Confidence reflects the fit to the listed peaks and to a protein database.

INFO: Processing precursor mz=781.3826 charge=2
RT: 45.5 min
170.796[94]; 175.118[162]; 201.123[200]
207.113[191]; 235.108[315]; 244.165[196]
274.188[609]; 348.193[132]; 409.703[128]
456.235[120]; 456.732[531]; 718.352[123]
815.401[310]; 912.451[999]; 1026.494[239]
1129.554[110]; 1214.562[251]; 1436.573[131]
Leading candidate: AYLSTNPPGGASGDVR - 99%
Calculated mass: 1560.7532 Da
Precursor error: -1.7 ppm
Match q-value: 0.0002
From protein: LysM domain-containing protein (Rmet_3566, Q1LHD8)
Measured neutral mass: 1560.751 Da
Order taken from the database: A1-Y2, S4-T5, G9-D14
Interpreted peaks: 175.118 (y1), 201.123 (LS internal), 207.113 (a2), 235.108 (b2), 274.188 (y2), 348.193 (b3), 456.732 (y10^2+), 718.352 (y8), 815.401 (y9), 912.451 (y10), 1026.494 (y11), 1214.562 (y13)

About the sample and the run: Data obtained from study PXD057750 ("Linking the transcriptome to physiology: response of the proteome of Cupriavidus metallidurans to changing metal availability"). The biological source of the sample is Cupriavidus metallidurans CH34. The sample: medium: Tris-buffered mineral salt medium with sodium gluconate. The peptides come from proteins digested with trypsin. The measurements used Orbitrap Exploris 480 as the mass spectrometer and HCD for fragmentation.